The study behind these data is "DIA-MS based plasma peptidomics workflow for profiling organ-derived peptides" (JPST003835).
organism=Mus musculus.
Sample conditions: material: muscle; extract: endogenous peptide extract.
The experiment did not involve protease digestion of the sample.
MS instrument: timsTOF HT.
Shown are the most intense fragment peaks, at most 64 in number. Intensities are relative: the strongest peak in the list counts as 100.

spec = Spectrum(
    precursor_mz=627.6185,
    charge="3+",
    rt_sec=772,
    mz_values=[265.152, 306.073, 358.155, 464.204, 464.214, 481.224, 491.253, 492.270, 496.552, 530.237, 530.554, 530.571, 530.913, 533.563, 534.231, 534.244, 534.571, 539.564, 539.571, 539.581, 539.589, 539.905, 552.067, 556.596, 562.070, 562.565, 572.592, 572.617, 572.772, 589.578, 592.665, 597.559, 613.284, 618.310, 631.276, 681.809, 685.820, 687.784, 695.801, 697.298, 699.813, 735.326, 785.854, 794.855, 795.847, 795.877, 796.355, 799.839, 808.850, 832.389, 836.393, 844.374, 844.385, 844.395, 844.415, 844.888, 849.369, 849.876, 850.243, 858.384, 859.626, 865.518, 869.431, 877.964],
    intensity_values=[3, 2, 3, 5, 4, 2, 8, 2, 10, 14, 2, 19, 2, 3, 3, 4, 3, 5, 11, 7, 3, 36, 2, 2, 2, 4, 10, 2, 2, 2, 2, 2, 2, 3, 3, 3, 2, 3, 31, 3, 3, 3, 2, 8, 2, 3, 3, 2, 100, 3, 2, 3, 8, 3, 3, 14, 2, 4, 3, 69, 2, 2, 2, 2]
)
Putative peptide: SMGSRGHMSRSSEPEVF
Assignment confidence: very likely, 90%
Formula: C76H121N25O27S2
Explained intensity: 49%
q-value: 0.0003
Source protein: Seminal vesicle secretory protein 4 (Svs4, P18419)
Protein positions: 40-56
Species: Mus musculus
Neutral mass: 1879.834 Da
Order taken from the database: S1-R5, G6-S12, P14-E15
Fragment assignments: 265.152 is y2, 491.253 is y4, 631.276 is b12++, 681.809 is y12++, 695.801 is b13++, 735.326 is b14-H2O++, 794.855 is y14-NH3++, 799.839 is b15-H2O++, 808.850 is b15++, 849.369 is b16-H2O++, 849.876 is b16-NH3++, 858.384 is b16++